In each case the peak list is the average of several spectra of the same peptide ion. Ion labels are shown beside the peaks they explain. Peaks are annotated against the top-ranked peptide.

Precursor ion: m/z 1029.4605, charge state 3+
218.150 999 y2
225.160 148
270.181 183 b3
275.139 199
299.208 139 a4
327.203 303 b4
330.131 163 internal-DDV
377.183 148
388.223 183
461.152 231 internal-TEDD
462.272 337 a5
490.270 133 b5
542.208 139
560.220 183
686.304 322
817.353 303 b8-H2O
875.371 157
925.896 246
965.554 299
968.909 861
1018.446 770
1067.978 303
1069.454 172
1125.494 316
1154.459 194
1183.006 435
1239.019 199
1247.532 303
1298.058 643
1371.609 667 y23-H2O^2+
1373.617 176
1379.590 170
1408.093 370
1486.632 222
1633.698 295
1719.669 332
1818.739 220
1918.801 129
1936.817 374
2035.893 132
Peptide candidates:
- GVLGYTEDDVVSTDFN(hex)GEVC(cam)TSVFDAK	60%

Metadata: The sample originates from Escherichia coli. Note that fragmentation was by HCD.